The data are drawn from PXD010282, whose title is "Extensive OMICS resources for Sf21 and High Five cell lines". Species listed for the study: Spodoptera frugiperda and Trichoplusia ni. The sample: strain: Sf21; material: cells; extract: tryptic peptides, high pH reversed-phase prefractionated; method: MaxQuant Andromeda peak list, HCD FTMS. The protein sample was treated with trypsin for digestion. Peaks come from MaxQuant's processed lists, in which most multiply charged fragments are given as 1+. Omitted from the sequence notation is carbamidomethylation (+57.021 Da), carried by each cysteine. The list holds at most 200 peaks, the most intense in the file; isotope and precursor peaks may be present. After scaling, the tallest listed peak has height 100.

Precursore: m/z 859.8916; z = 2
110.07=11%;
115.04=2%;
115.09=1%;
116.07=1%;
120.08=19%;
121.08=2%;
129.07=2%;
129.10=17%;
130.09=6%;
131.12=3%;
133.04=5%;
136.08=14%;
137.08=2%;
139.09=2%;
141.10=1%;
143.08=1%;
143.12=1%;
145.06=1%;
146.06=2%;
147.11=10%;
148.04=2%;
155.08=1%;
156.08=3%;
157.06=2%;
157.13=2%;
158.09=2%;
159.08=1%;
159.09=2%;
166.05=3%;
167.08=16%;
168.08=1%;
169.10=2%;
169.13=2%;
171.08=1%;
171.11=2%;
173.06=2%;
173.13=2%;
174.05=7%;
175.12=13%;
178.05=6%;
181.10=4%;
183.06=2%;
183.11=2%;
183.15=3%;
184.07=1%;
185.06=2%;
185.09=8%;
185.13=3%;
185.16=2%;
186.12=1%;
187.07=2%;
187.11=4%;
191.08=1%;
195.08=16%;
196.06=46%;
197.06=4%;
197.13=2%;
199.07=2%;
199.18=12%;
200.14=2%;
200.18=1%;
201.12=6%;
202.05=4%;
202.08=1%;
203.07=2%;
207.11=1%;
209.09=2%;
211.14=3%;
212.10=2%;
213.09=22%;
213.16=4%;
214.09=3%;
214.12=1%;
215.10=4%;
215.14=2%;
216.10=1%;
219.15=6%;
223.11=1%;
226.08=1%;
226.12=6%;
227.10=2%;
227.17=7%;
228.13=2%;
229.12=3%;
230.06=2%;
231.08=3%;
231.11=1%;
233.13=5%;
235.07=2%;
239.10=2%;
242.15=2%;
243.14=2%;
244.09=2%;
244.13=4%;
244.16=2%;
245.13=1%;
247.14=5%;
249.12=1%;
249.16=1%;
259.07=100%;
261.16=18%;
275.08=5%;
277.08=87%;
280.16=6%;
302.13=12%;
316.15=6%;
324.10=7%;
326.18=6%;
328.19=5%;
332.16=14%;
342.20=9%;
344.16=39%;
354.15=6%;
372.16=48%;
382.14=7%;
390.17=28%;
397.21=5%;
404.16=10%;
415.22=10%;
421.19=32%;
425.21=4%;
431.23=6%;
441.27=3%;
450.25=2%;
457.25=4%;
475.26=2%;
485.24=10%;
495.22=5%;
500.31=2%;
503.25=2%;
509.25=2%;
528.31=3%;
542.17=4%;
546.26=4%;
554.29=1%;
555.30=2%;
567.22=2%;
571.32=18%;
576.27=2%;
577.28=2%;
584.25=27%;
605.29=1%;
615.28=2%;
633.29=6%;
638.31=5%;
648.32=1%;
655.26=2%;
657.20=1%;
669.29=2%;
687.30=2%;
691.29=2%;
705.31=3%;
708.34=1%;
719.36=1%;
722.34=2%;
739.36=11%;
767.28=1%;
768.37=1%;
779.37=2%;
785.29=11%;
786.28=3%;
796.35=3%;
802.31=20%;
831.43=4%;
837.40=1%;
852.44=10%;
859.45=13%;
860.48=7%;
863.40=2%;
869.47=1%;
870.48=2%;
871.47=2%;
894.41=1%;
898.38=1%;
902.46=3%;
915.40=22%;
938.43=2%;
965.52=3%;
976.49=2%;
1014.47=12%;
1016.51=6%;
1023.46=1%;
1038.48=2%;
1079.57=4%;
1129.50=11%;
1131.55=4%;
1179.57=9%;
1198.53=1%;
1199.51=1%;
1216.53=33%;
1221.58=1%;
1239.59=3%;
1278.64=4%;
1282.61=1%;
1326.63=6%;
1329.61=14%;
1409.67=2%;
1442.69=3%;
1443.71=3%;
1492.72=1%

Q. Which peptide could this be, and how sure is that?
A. EM[Oxidation]ILSDVLW[Dioxidation]YCNK
Confidence: fairly confident

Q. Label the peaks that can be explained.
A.
y1: 147.11
y2: 261.16
y3: 421.19
y4: 584.25
y5: 802.31
y6: 915.40
y7: 1014.47
y8: 1129.50
y9: 1216.53
y10: 1329.61
y11: 1442.69
b2: 277.08
b3: 390.17
b4: 503.25
b6: 705.31
y1-H2O: 129.10
y1-NH3: 130.09
y2-H2O: 243.14
y2-NH3: 244.13
y3-NH3: 404.16
y4-NH3: 567.22
y5-NH3: 785.29
b2-CH4SO: 213.09
b2-H2O: 259.07
b3-H2O: 372.16
b4-H2O: 485.24
b6-H2O: 687.30
a4: 475.26
internal-LS-CO: 173.13
internal-LS-H2O: 183.11
internal-SD-H2O: 185.06
internal-VL-CO: 185.16
internal-DV-CO: 187.11
internal-IL-CO: 199.18
internal-LS: 201.12
internal-SD: 203.07
internal-VL: 213.16
internal-DV: 215.10
internal-IL: 227.17
internal-CN: 275.08
internal-SDV: 302.13
internal-LSD: 316.15
internal-YC: 324.10
internal-DVL: 328.19
internal-LW[Dioxidation]: 332.16
internal-W[Dioxidation]Y-CO: 354.15
internal-W[Dioxidation]Y: 382.14
internal-LSDV: 415.22
internal-VLW[Dioxidation]: 431.23
internal-LW[Dioxidation]Y: 495.22
internal-W[Dioxidation]YC: 542.17
internal-DVLW[Dioxidation]: 546.26
Imm-C(cam): 133.04
Imm-Y: 136.08
Imm-W: 159.09
Imm-Y M+1: 137.08
internal-IL-CO M+1: 200.18
b2-CH4SO M+1: 214.09

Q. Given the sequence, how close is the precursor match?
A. The computed m/z is 859.8918; the error is therefore -0.3 ppm.